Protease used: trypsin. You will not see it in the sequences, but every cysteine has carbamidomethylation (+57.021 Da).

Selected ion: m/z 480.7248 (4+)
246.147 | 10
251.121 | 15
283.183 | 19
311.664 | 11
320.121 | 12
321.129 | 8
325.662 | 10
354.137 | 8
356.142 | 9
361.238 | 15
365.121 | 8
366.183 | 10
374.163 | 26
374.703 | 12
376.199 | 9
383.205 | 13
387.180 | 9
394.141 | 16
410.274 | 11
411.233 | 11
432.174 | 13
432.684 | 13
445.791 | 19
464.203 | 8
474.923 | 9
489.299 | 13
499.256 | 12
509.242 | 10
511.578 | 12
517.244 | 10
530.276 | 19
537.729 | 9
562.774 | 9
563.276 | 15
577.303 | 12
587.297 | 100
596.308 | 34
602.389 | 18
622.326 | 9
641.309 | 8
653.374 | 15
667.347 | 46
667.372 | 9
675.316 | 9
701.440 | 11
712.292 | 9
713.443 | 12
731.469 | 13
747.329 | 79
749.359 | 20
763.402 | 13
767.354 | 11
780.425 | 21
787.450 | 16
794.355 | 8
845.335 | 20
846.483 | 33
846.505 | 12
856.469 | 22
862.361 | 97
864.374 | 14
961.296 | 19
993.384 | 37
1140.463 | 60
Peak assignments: 325.662 = b7-NH3++ | 354.137 = b4-NH3 | 365.121 = internal CGF | 366.183 = y3-NH3 | 374.163 = y6++ | 383.205 = y3 | 394.141 = internal FMD | 410.274 = internal KPAI | 499.256 = b5 | 517.244 = y13+++ | 530.276 = y4 | 587.297 = y5 | 596.308 = b6 | 667.347 = b7 | 747.329 = y6 | 763.402 = b8-NH3 | 780.425 = b8 | 845.335 = y7-NH3 | 862.361 = y7 | 864.374 = b16-H2O++ | 993.384 = y8 | 1140.463 = y9
Assignment: AGQNKPAIFMDCGFHAR
Assignment confidence: very high, 99%
Could also be: -
Chemical formula: C83H126N26O23S2; Monoisotopic mass: 1918.8931 Da; Intensity explained: 55%; Bonds covered: 11 of 16; Protein: Carboxypeptidase B (CPB1, P15086); Protein positions: 162-178; Taxon: Homo sapiens; Order not shown by the fragments: A1-N4, H15-R17